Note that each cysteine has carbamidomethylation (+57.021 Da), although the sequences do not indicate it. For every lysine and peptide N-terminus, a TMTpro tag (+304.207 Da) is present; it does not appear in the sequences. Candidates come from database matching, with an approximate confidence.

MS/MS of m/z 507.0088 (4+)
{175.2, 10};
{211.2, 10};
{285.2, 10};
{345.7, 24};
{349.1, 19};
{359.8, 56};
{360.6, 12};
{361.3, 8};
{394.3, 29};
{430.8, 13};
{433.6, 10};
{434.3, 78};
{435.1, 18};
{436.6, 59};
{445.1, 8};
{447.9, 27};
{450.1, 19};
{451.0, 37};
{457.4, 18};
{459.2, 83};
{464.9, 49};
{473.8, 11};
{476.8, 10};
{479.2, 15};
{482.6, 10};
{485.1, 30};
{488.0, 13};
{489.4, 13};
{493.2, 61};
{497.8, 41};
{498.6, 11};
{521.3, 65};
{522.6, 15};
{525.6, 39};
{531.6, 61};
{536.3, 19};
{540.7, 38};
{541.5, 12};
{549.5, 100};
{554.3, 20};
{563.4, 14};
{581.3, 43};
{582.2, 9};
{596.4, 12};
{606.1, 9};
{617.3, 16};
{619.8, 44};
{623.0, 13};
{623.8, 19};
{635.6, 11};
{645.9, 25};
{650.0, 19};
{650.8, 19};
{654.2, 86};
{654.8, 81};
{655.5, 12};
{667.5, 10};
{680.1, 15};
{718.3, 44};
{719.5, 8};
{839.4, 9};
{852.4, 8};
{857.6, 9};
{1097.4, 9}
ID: EFHPLPVNHEGDSSR (confidence 99%)
Molecular formula: C82[13C]7H134N24[15N]2O28 | Precursor error: +1.2 ppm | Explained intensity: 48% | Bonds covered: 10 of 14 | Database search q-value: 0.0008 | Organism: Mus musculus
Fragment assignments:
175.2 → y1
349.1 → y3
521.3 → y5
394.3 → y7^2
451.0 → y8^2
1097.4 → y10
549.5 → y10^2
606.1 → y11^2
654.2 → y12^2
436.6 → y12^3
482.6 → y13^3
531.6 → y14^3
434.3 → b1
581.3 → b2
718.3 → b3
359.8 → b3^2
464.9 → b5^2
619.8 → b8^2
839.4 → b12^2
582.2 → b2 iso1

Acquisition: This one is from Mus musculus. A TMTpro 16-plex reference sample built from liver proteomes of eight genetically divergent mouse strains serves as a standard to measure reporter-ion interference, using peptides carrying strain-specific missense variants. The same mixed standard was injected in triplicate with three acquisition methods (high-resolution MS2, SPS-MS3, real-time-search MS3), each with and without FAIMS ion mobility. The digestion used trypsin. Tandem mass spectra were obtained on Orbitrap Eclipse by means of CID fragmentation. Expect fragment mass errors of up to 0.5 m/z.